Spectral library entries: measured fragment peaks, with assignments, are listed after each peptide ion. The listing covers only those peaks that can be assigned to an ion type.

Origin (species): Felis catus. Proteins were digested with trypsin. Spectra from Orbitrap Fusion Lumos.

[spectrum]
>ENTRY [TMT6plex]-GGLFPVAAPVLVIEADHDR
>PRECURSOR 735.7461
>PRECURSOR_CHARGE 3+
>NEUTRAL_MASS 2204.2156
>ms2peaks
> 110.071 = 0.16 H immonium
> 120.081 = 0.07 F immonium
> 169.133 = 0.18 int(PV-CO)
> 175.119 = 0.12 y1
> 197.128 = 0.24 int(PV)
> 230.170 = 0.20 whole tag
> 268.165 = 0.09 int(PVA)
> 310.212 = 0.12 int(PVL)
> 427.204 = 0.34 y3
> 429.302 = 0.06 a3
> 457.297 = 0.20 b3
> 576.367 = 0.07 a4
> 604.365 = 1.00 b4
> 613.268 = 0.12 y5
> 701.420 = 0.05 b5
> 742.310 = 0.17 y6
> 772.492 = 0.05 a6
> 800.486 = 0.26 b6
> 855.395 = 0.28 y7
> 871.523 = 0.27 b7
> 942.559 = 0.39 b8
> 954.461 = 0.33 y8
> 1067.546 = 0.29 y9
> 1166.615 = 0.09 y10
> 1263.667 = 0.35 y11
> 1405.744 = 0.07 y13
Reliability: 0.99

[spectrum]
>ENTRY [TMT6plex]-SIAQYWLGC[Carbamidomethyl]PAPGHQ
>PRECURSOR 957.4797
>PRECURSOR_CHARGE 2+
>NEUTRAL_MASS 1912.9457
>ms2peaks
> 110.071 = 0.54 H immonium
> 159.092 = 0.21 W immonium
> 230.170 = 0.42 whole tag
> 284.135 = 0.56 y2
> 289.208 = 0.13 a1
> 292.141 = 0.40 int(PGH)
> 317.202 = 0.24 b1
> 420.198 = 0.12 y4-H2O
> 430.286 = 0.19 b2
> 438.210 = 1.00 y4
> 501.325 = 0.18 b3
> 601.384 = 0.19 a4
> 606.297 = 0.14 y6
> 629.382 = 0.65 b4
> 764.446 = 0.18 a5
> 792.445 = 0.81 b5
> 950.530 = 0.22 a6
> 978.524 = 0.66 b6
> 1091.610 = 0.47 b7
> 1148.631 = 0.22 b8
> 1280.666 = 0.15 a9
> 1308.655 = 0.28 b9
> 1476.753 = 0.22 b11
Reliability: 0.99

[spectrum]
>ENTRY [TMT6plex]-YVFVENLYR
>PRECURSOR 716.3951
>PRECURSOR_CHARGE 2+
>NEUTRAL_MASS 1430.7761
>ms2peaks
> 120.081 = 0.44 F immonium
> 136.076 = 0.19 Y immonium
> 175.119 = 0.31 y1
> 230.170 = 1.00 whole tag
> 365.238 = 0.21 a1
> 393.234 = 0.33 b1
> 492.302 = 0.22 b2
> 548.284 = 0.13 y4-NH3
> 565.307 = 0.20 y4
> 639.371 = 0.37 b3
> 738.440 = 0.23 b4
> 867.484 = 0.27 b5
> 940.489 = 0.32 y7
> 981.523 = 0.45 b6
> 1039.555 = 0.34 y8
> 1094.610 = 0.17 b7
Reliability: 0.99

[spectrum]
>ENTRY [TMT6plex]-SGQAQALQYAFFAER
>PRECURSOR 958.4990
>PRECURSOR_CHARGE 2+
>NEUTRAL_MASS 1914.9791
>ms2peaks
> 120.080 = 0.36 F immonium
> 136.075 = 0.57 Y immonium
> 175.119 = 0.51 y1
> 230.170 = 1.00 whole tag
> 502.281 = 0.41 b3
> 573.318 = 0.33 b4
> 701.376 = 0.55 b5
> 772.412 = 0.73 b6
> 885.498 = 0.59 b7
> 949.482 = 0.50 p-H2O++
> 949.980 = 0.78 p-NH3++
> 1013.559 = 0.41 b8
> 1031.497 = 0.38 y8
> 1144.574 = 0.34 y9
> 1215.609 = 0.54 y10
> 1247.648 = 0.29 b10
> 1325.667 = 0.25 y11-H2O
> 1343.670 = 0.22 y11
> 1414.704 = 0.32 y12
> 1599.789 = 0.26 y14
Reliability: 0.99